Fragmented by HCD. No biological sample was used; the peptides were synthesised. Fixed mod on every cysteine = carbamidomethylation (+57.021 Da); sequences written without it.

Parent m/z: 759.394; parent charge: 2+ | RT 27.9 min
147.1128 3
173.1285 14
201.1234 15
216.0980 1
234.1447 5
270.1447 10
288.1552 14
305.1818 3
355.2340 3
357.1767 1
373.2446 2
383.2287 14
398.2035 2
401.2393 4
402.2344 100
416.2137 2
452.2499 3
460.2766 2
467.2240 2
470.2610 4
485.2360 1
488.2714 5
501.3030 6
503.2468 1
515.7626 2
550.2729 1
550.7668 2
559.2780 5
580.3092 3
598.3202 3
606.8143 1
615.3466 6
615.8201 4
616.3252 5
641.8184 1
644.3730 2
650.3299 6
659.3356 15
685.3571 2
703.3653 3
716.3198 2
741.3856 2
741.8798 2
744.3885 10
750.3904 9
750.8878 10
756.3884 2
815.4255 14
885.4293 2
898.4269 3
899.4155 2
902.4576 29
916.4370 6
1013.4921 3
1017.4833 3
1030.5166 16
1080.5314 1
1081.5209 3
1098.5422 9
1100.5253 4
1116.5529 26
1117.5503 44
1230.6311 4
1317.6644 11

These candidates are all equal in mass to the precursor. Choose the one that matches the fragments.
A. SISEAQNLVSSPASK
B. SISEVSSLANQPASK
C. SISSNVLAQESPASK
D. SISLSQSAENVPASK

D, SISLSQSAENVPASK. Number of matched b and y ions: 11 for A, 11 for B, 11 for C and 25 for D.

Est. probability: 0.99
What each peak is: 147.11 [y1]; 173.13 [a2]; 201.12 [b2]; 216.10 [SQ internal]; 234.14 [y2]; 270.14 [b3-H2O]; 288.16 [b3]; 305.18 [y3]; 373.24 [a4]; 383.23 [b4-H2O]; 401.24 [b4]; 402.23 [y4]; 416.21 [SLSQ internal]; 460.28 [a5]; 470.26 [b5-H2O]; 488.27 [b5]; 501.30 [y5]; 515.76 [y10++]; 550.27 [y11-H2O++]; 550.77 [y11-NH3++]; 559.28 [y11++]; 598.32 [b6-H2O]; 606.81 [y12-H2O++]; 615.35 [y6]; 615.82 [y12++]; 616.33 [b6]; 650.33 [y13-H2O++]; 659.34 [y13++]; 685.36 [b7-H2O]; 703.37 [b7]; 744.39 [y7]; 750.39 [precursor-H2O++]; 750.89 [precursor-NH3++]; 756.39 [b8-H2O]; 815.43 [y8]; 885.43 [b9-H2O]; 902.46 [y9]; 1013.49 [y10-NH3]; 1017.48 [b10]; 1030.52 [y10]; 1098.54 [b11-H2O]; 1100.53 [y11-NH3]; 1116.55 [b11]; 1117.55 [y11]; 1230.63 [y12]; 1317.66 [y13]